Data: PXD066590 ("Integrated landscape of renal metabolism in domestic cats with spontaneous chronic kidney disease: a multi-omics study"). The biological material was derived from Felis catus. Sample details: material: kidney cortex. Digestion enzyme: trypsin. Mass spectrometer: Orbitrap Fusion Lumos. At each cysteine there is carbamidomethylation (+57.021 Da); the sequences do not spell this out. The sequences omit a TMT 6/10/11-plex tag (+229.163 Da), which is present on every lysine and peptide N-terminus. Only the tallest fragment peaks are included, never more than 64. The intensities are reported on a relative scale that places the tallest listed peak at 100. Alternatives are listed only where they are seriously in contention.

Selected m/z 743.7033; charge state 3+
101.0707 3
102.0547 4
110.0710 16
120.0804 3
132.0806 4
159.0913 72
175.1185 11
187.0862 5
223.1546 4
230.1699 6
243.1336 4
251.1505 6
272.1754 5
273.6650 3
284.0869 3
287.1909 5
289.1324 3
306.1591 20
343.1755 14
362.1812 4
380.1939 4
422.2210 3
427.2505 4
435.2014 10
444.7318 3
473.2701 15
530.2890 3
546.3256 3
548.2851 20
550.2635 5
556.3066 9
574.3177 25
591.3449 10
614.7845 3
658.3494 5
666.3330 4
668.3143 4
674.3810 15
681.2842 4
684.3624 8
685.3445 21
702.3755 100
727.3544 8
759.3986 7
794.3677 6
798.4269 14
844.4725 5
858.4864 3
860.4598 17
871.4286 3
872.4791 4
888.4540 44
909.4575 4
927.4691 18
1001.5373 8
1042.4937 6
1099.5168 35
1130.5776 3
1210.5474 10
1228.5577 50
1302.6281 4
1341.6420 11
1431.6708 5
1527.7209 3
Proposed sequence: GWTQWIEGDELHLEMR
Confidence: 99%
Formula: C97[13C]4H150N25[15N]O29S
Calculated mass: 2228.0887 Da
Precursor mass error: -0.3 ppm
Bonds covered: 15 of 15
Protein: Cytosolic fatty-acid binding proteins domain-containing protein (RBP1, A0ABI7XRT8)
Species: Felis catus
Measured neutral mass: 2228.088 Da
Residues the ladder does not order: none
Ions assigned: 101.0707 imm(Q), 102.0547 imm(E), 110.0710 imm(H), 159.0913 imm(W), 175.1185 y1, 223.1546 int LH-CO, 230.1699 intact tag, 243.1336 int IE, 251.1505 int LH, 287.1909 b1, 289.1324 y2-NH3, 306.1591 y2, 343.1755 y5++, 362.1812 int ELH-H2O, 380.1939 int ELH, 435.2014 y3, 473.2701 b2, 546.3256 a3, 548.2851 y4, 550.2635 y9++, 556.3066 b3-H2O, 574.3177 b3, 614.7845 y10++, 668.3143 y5-NH3, 674.3810 a4, 684.3624 b4-H2O, 685.3445 y5, 702.3755 b4, 798.4269 y6, 860.4598 a5, 871.4286 b5-NH3, 888.4540 b5, 909.4575 y7-H2O, 927.4691 y7, 1001.5373 b6, 1042.4937 y8, 1099.5168 y9, 1130.5776 b7, 1210.5474 y10-H2O, 1228.5577 y10, 1302.6281 b9, 1341.6420 y11, 1431.6708 b10, 1527.7209 y12